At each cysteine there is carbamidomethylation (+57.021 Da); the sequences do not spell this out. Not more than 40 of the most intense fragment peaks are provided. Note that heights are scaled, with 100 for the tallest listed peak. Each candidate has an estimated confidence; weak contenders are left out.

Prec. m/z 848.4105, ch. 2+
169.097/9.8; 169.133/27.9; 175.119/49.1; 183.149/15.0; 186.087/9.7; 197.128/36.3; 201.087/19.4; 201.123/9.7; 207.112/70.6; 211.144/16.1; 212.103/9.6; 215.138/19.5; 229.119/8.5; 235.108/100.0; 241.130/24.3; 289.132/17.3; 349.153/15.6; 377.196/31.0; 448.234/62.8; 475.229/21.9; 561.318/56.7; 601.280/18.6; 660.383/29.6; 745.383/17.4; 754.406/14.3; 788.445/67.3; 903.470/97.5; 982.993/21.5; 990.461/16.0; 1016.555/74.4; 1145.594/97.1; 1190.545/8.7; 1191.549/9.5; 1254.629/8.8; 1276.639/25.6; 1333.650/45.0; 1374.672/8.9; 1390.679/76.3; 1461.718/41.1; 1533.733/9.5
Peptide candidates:
* YAAGGMELDQVIAAMR: 99%
Mods: none; Formula: C72H118N20O23S2; Precursor mass error: -3.3 ppm; Share of listed intensity explained: 74%; Cleavages seen: 13 of 15; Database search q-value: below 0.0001; Protein match: PAN domain protein (SPO0133, Q5LWT4); Residues: 139-154; Observed mass: 1694.806 Da; Residues the ladder does not order: Y1-A2, A3-G4
Assigned peaks: 235.108 [b(2)] | 903.470 [y(8)] | 1145.594 [y(10)] | 1390.679 [b(14)] | 1016.555 [y(9)] | 207.112 [a(2)] | 788.445 [y(7)] | 448.234 [y(4)] | 561.318 [y(5)] | 175.119 [y(1)] | 1333.650 [y(12)] | 1461.718 [y(14)] | 377.196 [y(3)] | 660.383 [y(6)] | 1276.639 [y(11)] | 289.132 [y(2)-NH3] | 186.087 [internal-AGG] | 201.123 [internal-LD-CO] | 229.119 [internal-LD]

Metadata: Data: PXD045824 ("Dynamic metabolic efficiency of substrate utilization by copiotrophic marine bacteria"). Organisms in this study: Alteromonas macleodii and Ruegeria pomeroyi DSS-3. Experimental condition: strain: DSS-3; material: cells; medium: acetate. Digested with trypsin. Spectra were acquired on Orbitrap Fusion.